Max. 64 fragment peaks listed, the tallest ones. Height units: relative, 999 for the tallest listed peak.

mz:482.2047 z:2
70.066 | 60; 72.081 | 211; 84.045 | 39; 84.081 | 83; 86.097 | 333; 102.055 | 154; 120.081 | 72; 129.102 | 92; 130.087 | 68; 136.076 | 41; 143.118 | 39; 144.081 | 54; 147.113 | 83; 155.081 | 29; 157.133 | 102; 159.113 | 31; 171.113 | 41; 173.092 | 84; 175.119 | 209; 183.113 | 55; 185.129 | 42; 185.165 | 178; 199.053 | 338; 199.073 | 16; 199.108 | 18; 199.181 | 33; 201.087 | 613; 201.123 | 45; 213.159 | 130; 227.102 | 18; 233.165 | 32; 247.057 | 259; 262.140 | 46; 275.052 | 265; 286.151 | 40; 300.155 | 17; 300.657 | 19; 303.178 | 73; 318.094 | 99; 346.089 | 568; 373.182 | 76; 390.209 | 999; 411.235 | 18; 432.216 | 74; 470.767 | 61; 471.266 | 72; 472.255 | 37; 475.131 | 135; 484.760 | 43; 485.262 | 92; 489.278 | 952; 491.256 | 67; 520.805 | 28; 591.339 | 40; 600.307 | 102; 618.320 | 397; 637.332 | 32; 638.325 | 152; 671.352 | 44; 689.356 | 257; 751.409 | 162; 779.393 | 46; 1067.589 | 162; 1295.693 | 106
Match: C(+39.99)MAEVSQR
Certainty: likely, 75%
Assigned peaks:
70.066 | 60 (none); 72.081 | 211 (immonium V); 84.045 | 39 (immonium E-H2O); 84.081 | 83 (none); 86.097 | 333 (none); 102.055 | 154 (immonium E); 120.081 | 72 (none); 129.102 | 92 (none); 130.087 | 68 (none); 136.076 | 41 (none); 143.118 | 39 (none); 144.081 | 54 (none); 147.113 | 83 (none); 155.081 | 29 (none); 157.133 | 102 (none); 159.113 | 31 (none); 171.113 | 41 (none); 173.092 | 84 (internal-AE-CO); 175.119 | 209 (y(1)); 183.113 | 55 (none); 185.129 | 42 (none); 185.165 | 178 (none); 199.053 | 338 (none); 199.073 | 16 (none); 199.108 | 18 (none); 199.181 | 33 (none); 201.087 | 613 (internal-AE); 201.123 | 45 (none); 213.159 | 130 (none); 227.102 | 18 (none); 233.165 | 32 (none); 247.057 | 259 (a(2)); 262.140 | 46 (none); 275.052 | 265 (b(2)); 286.151 | 40 (y(2)-NH3); 300.155 | 17 (internal-AEV); 300.657 | 19 (y(5)-H2O(2+)); 303.178 | 73 (y(2)); 318.094 | 99 (a(3)); 346.089 | 568 (b(3)); 373.182 | 76 (y(3)-NH3); 390.209 | 999 (y(3)); 411.235 | 18 (none); 432.216 | 74 (none); 470.767 | 61 (none); 471.266 | 72 (y(4)-H2O); 472.255 | 37 (y(4)-NH3); 475.131 | 135 (b(4)); 484.760 | 43 (none); 485.262 | 92 (none); 489.278 | 952 (y(4)); 491.256 | 67 (none); 520.805 | 28 (none); 591.339 | 40 (none); 600.307 | 102 (y(5)-H2O); 618.320 | 397 (y(5)); 637.332 | 32 (none); 638.325 | 152 (none); 671.352 | 44 (y(6)-H2O); 689.356 | 257 (y(6)); 751.409 | 162 (none); 779.393 | 46 (none); 1067.589 | 162 (none); 1295.693 | 106 (none)

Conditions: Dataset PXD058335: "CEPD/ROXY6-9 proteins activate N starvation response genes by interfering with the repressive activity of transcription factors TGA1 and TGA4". Species: Arabidopsis thaliana. The sample: strain: Col-0; material: root; treatment: biotin 150 µM, 1 h; extract: streptavidin pull-down of biotinylated proteins. The enzyme used for digestion was trypsin. The measurements were made on Q Exactive HF. The software merged each recognised isotope cluster into one peak at charge 1.